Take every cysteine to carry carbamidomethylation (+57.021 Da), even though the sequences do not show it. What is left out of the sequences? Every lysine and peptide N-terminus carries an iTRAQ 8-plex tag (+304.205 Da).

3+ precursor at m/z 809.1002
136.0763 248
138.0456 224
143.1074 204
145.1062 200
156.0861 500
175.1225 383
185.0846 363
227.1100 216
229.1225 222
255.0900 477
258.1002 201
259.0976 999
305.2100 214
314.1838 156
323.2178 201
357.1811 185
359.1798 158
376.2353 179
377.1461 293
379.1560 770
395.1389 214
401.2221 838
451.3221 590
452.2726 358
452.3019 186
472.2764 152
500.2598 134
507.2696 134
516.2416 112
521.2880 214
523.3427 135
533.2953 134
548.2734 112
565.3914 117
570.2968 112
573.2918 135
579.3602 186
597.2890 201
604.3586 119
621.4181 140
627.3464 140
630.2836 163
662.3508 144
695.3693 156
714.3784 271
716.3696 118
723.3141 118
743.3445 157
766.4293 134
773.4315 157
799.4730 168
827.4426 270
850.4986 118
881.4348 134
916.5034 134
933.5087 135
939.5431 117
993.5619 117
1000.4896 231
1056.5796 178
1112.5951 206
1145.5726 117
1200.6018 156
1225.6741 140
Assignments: 401.2221 -> y3 | 452.2726 -> b1 | 516.2416 -> y4 | 630.2836 -> y5 | 714.3784 -> b3 | 1112.5951 -> b7 | 1200.6018 -> y10 | 1225.6741 -> b8
Candidate: FFDILDGLTVEQINDPER
Chance of being right: 90%
Modified residues: only the fixed ones
Precursor error: +12.7 ppm
Observed mass: 2424.279 Da
Residues the ladder does not order: F2-D3, I4-G7, T9-I13, P16-R18

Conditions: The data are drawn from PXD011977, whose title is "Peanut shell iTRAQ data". The sample under study is from Arachis hypogaea. The sample: run type: fraction series; material: shell; extract: high-pH reversed-phase peptide fraction; itraq channels: mixed treatment conditions. Protease: trypsin. Note that the instrument was TripleTOF 5600.